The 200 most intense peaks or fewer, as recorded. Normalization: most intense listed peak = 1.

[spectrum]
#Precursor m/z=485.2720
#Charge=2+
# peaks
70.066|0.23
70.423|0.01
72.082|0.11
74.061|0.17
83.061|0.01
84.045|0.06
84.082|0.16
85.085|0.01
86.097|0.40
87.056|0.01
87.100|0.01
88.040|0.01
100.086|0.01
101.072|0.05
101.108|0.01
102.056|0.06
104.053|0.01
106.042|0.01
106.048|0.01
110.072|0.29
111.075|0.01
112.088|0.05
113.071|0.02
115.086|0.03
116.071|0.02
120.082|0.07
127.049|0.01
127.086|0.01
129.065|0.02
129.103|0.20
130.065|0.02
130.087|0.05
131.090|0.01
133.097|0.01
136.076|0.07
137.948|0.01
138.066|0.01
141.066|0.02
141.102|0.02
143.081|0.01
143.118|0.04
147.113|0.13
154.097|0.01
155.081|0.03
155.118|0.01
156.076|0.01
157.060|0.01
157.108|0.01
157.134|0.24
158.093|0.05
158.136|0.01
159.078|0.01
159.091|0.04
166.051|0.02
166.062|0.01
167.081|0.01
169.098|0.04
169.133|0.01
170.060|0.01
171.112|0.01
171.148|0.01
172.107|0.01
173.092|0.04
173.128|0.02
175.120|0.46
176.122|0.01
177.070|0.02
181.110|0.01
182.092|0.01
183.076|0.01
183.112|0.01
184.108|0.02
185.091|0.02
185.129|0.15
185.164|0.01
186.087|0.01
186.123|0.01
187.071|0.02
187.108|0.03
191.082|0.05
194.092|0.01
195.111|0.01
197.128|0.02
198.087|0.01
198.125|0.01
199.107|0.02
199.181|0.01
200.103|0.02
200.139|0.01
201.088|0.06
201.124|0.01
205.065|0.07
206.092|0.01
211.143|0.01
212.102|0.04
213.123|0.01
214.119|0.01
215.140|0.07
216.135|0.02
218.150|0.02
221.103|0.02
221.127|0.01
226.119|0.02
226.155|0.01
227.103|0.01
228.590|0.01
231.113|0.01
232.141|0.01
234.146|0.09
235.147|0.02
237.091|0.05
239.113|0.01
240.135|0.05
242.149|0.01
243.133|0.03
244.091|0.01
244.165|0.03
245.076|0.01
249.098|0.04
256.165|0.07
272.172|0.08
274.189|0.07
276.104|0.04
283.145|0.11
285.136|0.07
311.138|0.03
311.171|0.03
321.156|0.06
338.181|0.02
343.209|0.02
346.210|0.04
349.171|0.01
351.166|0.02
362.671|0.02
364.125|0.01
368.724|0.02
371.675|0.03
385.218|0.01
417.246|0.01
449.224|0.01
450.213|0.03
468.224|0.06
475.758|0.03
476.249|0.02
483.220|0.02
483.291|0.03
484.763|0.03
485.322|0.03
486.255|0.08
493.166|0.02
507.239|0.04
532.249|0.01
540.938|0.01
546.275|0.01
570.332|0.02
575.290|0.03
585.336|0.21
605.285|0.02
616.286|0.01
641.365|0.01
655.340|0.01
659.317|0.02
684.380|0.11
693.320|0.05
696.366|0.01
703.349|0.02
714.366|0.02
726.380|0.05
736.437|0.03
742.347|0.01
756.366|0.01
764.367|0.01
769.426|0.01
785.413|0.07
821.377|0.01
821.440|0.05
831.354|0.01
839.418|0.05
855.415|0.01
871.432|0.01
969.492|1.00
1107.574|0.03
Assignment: ALAEPAAAQK (confidence 0.98)
PTMs: none
Elemental formula: C42H72N12O14
Monoisotopic mass: 968.5291 Da
Explained intensity: 29%
Bonds covered: 6 of 9
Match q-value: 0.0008
Species: Streptomyces rimosus
Neutral mass: 968.529 Da
Peak identities: 147.11: y_1+, 346.21: y_3+, 417.25: y_4+, 585.34: y_6+, 785.41: y_8+, 185.13: b_2+, 256.17: b_3+, 129.10: y_1-H2O+, 130.09: y_1-NH3+, 696.37: y_7-H2O+, 157.13: a_2+, 214.12: int AAA, 240.14: int PAA, 311.17: int PAAA, 70.07: imm(P), 84.05: imm(E-H2O), 84.08: imm(K-NH3), 86.10: imm(L/I), 101.07: imm(Q), 101.11: imm(K), 102.06: imm(E), 85.09: imm(K-NH3) iso1, 87.10: imm(L/I) iso1, 131.09: y_1-NH3+ iso1, 158.14: a_2+ iso1

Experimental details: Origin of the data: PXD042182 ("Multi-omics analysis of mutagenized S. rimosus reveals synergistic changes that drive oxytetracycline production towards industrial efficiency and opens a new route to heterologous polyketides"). Sample from Streptomyces rimosus subsp. rimosus. Recorded for this sample: material: cells. Protease: trypsin. Acquisition was done on Q Exactive HF. Fragment peaks have been charge-reduced to 1+ wherever their charge could be determined.